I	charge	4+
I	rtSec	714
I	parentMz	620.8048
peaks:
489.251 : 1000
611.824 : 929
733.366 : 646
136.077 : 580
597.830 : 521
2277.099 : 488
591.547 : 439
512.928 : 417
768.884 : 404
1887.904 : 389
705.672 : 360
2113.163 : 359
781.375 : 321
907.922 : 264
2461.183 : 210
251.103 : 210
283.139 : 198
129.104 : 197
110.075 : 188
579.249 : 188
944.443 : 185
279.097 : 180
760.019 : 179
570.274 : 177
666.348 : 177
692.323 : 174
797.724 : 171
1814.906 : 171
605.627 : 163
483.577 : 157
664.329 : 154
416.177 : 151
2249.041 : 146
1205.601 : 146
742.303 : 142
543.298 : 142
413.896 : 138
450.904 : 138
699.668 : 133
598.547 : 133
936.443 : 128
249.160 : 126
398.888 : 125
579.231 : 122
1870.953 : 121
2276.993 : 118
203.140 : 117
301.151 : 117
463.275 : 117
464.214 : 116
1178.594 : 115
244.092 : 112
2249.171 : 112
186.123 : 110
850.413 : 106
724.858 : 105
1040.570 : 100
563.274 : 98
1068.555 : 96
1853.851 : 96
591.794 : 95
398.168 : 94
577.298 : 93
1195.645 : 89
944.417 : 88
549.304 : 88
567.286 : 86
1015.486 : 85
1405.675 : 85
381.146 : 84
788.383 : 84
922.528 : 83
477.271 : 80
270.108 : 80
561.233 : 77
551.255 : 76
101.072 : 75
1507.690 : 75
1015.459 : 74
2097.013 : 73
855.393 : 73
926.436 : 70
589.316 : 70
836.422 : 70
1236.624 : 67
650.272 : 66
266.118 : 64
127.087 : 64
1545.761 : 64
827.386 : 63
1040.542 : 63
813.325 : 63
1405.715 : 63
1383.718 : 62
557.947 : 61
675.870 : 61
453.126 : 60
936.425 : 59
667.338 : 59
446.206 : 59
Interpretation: GPDGRLLRGHDQYAYDGKDYIA
Probability correct: 0.99
Chemical formula: C109H162N32O35; From protein: HLA class I histocompatibility antigen, B alpha chain (HLA-B, P01889); Residues: 128-149; Species: Homo sapiens; Precursor neutral mass: 2479.190 Da
Labelled peaks: 101.07 = imm(Q), 127.09 = a2, 136.08 = imm(Y), 203.14 = y2, 270.11 = b3, 301.15 = internal DGK, 416.18 = internal DGKD, 464.21 = y8-NH3 2+, 489.25 = b13 3+, 512.93 = b14 3+, 567.29 = b15 3+, 605.63 = b16 3+, 666.35 = y6, 667.34 = b18 3+, 705.67 = b19 3+, 724.86 = b13-NH3 2+, 733.37 = b13 2+, 760.02 = b20 3+, 768.88 = b14 2+, 781.38 = y7, 797.72 = b21 3+, 850.41 = b15 2+, 907.92 = b16 2+, 922.53 = b9, 926.44 = y8-H2O, 936.44 = b17 2+, 944.44 = y8, 1015.49 = y9, 1068.56 = y18-H2O 2+, 1853.85 = b17-H2O, 2097.01 = b19-H2O

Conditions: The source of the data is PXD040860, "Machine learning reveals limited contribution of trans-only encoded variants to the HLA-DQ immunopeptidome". The biological source of the sample is Homo sapiens. Sample conditions: run type: fraction series; strain: IHW09004; material: HLA-homozygous B lymphoblastoid cells; medium: RPMI with 15% fetal bovine serum and sodium pyruvate; extract: HLA-DQ-bound peptides (SPVL3 antibody affinity eluate); fraction: RP-HPLC fraction 20. The spectra come from peptides that were not subjected to protease digestion. The experiment used TripleTOF 5600 as its mass spectrometer.